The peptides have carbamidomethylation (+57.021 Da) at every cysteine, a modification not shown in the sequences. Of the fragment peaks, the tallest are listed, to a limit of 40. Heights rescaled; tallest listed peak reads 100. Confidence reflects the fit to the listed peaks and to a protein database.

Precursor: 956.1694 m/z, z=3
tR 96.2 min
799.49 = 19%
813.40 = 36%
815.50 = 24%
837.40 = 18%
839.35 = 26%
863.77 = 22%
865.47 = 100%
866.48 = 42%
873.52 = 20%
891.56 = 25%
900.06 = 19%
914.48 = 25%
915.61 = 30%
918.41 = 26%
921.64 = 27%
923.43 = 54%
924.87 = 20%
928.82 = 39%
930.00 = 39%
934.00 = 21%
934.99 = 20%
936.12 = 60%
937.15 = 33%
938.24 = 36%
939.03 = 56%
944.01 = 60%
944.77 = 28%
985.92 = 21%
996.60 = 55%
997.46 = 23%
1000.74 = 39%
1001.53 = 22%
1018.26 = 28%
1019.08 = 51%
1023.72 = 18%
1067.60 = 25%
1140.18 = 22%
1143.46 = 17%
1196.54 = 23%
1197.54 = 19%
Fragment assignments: 865.47 is y7; 996.60 is y8 +M; 1067.60 is y9 +A; 1196.54 is y10 +E; 985.92 is y17^2; 923.43 is y24^3; 799.49 is b7; 936.12 is b17^2; 866.48 is y7 M+1; 997.46 is y8 M+1; 1197.54 is y10 M+1
Peptide call: VDVDELKPIAEQFSVEAMPTFLFIK, 90%
Mods: none
Molecular formula: C134H208N28O39S
Calculated monoisotopic mass: 2865.4874 Da
Backbone bonds with an ion: 7 of 24
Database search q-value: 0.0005

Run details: Only two runs are present: one labelled as a control and one labelled 'PDSSalt', probably a salt treatment or a different sample type. For digestion, trypsin was used. Ions fragmented via CID. MS2 resolution: low (0.5 m/z tolerance).